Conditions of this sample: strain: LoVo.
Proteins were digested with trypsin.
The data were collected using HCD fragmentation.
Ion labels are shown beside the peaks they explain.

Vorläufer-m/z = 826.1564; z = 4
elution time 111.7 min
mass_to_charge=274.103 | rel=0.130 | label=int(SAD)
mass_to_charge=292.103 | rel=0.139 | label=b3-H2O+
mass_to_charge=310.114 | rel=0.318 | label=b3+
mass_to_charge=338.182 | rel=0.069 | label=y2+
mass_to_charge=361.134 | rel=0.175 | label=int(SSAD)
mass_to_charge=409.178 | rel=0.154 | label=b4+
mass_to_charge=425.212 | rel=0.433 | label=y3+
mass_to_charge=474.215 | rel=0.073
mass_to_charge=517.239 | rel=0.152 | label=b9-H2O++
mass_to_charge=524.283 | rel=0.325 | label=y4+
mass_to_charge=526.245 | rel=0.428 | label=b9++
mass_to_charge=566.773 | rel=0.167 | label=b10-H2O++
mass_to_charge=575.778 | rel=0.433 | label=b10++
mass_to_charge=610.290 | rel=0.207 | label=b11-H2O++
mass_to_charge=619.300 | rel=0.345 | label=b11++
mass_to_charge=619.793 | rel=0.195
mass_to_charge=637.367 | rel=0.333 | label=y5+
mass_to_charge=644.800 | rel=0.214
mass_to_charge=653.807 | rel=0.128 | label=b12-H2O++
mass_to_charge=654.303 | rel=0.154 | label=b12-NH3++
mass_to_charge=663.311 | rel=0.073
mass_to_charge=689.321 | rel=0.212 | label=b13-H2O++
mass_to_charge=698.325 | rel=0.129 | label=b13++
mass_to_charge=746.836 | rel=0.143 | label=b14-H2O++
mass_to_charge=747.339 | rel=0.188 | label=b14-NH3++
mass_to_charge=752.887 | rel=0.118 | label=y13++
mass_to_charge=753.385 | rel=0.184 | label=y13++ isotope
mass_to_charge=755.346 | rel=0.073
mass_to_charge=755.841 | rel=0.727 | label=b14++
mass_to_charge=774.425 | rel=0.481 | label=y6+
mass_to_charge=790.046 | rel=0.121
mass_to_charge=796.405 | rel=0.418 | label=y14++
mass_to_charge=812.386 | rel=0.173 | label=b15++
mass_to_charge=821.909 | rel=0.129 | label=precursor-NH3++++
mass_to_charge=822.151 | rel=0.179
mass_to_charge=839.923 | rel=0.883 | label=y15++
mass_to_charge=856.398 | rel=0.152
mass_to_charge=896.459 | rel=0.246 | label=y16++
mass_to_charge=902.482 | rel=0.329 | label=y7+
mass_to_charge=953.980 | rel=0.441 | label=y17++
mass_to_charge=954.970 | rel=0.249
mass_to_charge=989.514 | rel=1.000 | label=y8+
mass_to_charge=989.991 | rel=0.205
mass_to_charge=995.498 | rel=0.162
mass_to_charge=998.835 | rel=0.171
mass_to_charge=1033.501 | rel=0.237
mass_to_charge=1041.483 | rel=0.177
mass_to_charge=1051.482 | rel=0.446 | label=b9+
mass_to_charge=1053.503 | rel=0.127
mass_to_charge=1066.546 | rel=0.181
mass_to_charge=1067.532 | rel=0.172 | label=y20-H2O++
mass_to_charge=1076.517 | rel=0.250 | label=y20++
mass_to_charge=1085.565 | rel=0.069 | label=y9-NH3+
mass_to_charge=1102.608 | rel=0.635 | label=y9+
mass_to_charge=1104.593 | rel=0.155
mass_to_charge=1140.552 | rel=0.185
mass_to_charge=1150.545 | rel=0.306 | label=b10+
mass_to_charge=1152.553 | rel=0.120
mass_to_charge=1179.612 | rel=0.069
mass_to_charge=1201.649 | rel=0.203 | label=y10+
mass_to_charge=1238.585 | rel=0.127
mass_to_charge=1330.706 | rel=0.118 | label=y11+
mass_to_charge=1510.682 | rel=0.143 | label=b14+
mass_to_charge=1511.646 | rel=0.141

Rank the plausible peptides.
GN(+0.98)HVIRDEEVSSADISSSSEVISQHLVSYR
Confidence: 99%

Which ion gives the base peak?
That peak, m/z 989.514, is y8+: the last 8 residues (SQHLVSYR), charge 1+.

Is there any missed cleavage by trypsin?
The sequence shows 1: after R6.